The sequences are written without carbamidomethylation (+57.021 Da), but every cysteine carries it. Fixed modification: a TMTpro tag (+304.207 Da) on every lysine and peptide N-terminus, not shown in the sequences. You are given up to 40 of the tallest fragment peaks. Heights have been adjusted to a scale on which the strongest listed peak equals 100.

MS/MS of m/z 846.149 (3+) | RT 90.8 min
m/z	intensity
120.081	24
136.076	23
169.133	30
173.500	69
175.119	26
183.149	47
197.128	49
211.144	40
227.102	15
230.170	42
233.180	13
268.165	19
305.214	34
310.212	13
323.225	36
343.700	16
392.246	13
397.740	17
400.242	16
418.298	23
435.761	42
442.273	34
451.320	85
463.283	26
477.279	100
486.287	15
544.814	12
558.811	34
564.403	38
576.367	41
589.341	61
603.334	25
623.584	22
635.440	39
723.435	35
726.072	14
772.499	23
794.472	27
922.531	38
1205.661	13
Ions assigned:
120.081	immonium F
305.214	intact tag
392.246	b1
451.320	y1
463.283	b2
564.403	y2
576.367	b3
635.440	y3
723.435	b4
772.499	y4
794.472	b5
922.531	b6
Best candidate: SALFAQINQGESITHALK (confidence 0.99)
Modified residues: only the fixed ones; Share of listed intensity explained: 33%; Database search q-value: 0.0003; Organism: Rattus norvegicus; Order not shown by the fragments: I7-T14

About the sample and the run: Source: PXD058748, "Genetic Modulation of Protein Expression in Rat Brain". The material is from Rattus norvegicus. The sample: material: whole brain. Peptides were produced with trypsin as the protease. Fragmentation: HCD; instrument: Orbitrap Fusion.